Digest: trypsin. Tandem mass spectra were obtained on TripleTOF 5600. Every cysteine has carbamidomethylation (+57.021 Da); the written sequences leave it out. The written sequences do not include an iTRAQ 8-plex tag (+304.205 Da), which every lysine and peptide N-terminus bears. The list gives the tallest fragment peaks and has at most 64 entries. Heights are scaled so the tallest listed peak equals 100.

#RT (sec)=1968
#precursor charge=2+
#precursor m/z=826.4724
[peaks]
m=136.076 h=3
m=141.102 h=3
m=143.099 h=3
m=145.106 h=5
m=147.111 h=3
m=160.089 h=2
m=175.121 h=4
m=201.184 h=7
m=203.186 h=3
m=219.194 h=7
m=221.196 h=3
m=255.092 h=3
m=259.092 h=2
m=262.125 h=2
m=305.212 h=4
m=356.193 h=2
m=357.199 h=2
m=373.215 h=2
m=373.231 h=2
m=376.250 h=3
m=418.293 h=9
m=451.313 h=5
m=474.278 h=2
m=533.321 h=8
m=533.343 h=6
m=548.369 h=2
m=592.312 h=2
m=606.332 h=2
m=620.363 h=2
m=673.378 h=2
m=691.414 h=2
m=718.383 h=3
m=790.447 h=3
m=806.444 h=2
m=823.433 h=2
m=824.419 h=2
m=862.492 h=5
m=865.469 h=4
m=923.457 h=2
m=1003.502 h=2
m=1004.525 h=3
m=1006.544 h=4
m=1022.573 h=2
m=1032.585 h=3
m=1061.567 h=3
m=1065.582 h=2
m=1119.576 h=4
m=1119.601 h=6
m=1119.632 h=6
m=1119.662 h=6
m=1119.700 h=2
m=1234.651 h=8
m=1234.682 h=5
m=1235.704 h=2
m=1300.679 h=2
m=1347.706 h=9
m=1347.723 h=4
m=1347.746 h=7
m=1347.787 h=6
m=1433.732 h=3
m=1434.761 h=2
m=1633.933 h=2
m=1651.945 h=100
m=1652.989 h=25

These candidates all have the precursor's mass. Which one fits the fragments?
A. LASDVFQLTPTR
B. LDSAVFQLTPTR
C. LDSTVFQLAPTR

LDSAVFQLTPTR, labeled B. b and y ions that find a matching peak: 7 for A, 11 for B and 8 for C.

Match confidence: secure
Interpreted peaks:
mz,ion
175.121,y1
305.212,tag ion
356.193,y3-NH3
373.215,y3
418.293,b1
533.321,b2
620.363,b3
673.378,b4-H2O
790.447,b5
862.492,y7
1032.585,y9
1065.582,b7
1119.601,y10
1234.651,y11